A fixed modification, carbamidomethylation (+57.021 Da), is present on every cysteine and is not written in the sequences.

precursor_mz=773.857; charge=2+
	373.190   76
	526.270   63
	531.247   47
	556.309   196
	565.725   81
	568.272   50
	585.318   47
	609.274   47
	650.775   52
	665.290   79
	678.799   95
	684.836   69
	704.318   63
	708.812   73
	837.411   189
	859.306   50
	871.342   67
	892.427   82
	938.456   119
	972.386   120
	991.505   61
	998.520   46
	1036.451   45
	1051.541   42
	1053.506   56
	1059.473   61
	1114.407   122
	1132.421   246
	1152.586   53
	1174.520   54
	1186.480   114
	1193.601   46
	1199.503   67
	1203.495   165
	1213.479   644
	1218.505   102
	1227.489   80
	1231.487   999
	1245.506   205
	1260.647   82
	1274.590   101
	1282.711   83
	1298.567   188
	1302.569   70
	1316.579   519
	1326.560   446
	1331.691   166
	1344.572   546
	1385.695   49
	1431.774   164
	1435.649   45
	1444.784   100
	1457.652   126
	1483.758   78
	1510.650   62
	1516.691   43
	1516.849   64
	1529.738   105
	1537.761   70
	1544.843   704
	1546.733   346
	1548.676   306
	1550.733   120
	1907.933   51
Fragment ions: 1174.520 y11 | 373.190 b3 | 565.725 b10++ | 1231.487 b11 | 1344.572 b12 | 1457.652 b13 | 1213.479 b11-H2O | 1326.560 b12-H2O | 1203.495 a11 | 1316.579 a12
Ranking:
1) VCIDSEHSSDTLLA (prob. 70%)
Observed mass: 1545.699 Da

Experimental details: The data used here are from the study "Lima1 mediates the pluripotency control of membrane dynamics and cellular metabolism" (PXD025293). Taxonomy: Mus musculus. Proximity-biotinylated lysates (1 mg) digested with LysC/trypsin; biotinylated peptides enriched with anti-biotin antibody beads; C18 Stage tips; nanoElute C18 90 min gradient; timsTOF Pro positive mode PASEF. Conditions of this sample: treatment: proximity-dependent biotinylation of Lima1 interactors; extract: anti-biotin antibody enrichment of biotinylated peptides. Cleaved with trypsin. Which instrument? timsTOF Pro. Note that fragments of known charge are reported as if singly charged.